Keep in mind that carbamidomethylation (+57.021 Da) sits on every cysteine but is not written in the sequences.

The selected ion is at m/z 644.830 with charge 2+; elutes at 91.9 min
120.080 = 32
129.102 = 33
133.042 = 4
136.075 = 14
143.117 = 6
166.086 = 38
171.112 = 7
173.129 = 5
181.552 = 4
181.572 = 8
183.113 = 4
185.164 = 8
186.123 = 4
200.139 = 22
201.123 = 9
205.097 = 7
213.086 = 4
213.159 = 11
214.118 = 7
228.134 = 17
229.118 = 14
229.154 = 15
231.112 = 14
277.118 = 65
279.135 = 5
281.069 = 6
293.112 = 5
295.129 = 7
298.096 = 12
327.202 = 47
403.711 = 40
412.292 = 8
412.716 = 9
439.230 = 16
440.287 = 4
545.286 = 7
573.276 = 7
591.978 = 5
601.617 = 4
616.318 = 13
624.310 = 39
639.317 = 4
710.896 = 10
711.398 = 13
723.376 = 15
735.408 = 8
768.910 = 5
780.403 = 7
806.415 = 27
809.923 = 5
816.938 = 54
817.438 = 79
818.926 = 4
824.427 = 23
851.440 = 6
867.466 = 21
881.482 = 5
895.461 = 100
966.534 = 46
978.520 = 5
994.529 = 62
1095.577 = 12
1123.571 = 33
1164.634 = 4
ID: (-17.03)-QRLGADVTAVEF (prob. 99%)
Mods: cyclisation to pyroglutamate on the N-terminus
Chemical formula: C57H89N15O19
Calculated monoisotopic mass: 1287.6459 Da
Intensity explained: 55%
Source protein: Dihydrolipoyl dehydrogenase, mitochondrial (DLD, P09622)
Position in protein: 233-244
Precursor neutral mass: 1287.645 Da
Order not shown by the fragments: Q1-D6
Matched peaks: 120.080 Imm-F, 143.117 int(LG-CO), 166.086 y1, 171.112 int(LG), 173.129 int(VT-CO), 183.113 int(VT-H2O), 201.123 int(VT), 229.118 int(VE), 277.118 y2-H2O, 295.129 y2, 403.711 b8-H2O^2+, 412.716 b8^2+, 439.230 b9-H2O^2+, 624.310 b6, 723.376 b7, 806.415 b8-H2O, 824.427 b8, 867.466 a9, 895.461 b9, 966.534 a10, 994.529 b10, 1095.577 a11, 1123.571 b11

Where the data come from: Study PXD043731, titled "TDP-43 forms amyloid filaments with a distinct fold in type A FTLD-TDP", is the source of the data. The sample analysed here came from Homo sapiens. The digestion used chymotrypsin. Precursors were fragmented using HCD; instrument: Orbitrap Eclipse.